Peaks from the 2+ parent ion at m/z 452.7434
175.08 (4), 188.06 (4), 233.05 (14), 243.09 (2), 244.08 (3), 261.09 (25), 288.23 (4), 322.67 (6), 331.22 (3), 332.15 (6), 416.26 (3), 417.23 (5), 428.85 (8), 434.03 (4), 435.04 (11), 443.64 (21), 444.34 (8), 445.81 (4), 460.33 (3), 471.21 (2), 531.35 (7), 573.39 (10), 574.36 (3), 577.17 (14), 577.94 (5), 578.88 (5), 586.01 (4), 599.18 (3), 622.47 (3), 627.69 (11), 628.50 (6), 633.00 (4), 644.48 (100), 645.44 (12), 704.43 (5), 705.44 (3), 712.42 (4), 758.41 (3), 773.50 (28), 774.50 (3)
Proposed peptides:
#1 MEALEAIK - 99%
Chemical formula: C39H69N9O13S | Calculated mass: 903.4736 Da | Precursor mass error: -1.4 ppm | Intensity explained: 63% | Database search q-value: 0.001 | Measured neutral mass: 903.472 Da
Assignments:
175.08 4 unassigned
188.06 4 unassigned
233.05 14 a2
243.09 2 b2-H2O
244.08 3 unassigned
261.09 25 b2
288.23 4 unassigned
322.67 6 unassigned
331.22 3 y3
332.15 6 b3
416.26 3 unassigned
417.23 5 a4
428.85 8 unassigned
434.03 4 unassigned
435.04 11 unassigned
443.64 21 precursor-H2O²⁺
444.34 8 unassigned
445.81 4 unassigned
460.33 3 y4
471.21 2 unassigned
531.35 7 unassigned
573.39 10 y5
574.36 3 unassigned
577.17 14 unassigned
577.94 5 unassigned
578.88 5 unassigned
586.01 4 unassigned
599.18 3 unassigned
622.47 3 unassigned
627.69 11 unassigned
628.50 6 unassigned
633.00 4 unassigned
644.48 100 y6
645.44 12 y6+i
704.43 5 unassigned
705.44 3 unassigned
712.42 4 unassigned
758.41 3 b7
773.50 28 y7
774.50 3 y7+i

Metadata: Sample conditions: run type: fraction series; organism: Methanosaeta and Candidatus Velamenicoccus archaeovorus (enrichment culture); material: cells; medium: methanogenic medium with limonene as carbon source; fraction: gel slice 10. Digestion enzyme: trypsin. Setup: LTQ Orbitrap Velos, CID. Fragment masses are of low resolution, good to about 0.5 m/z.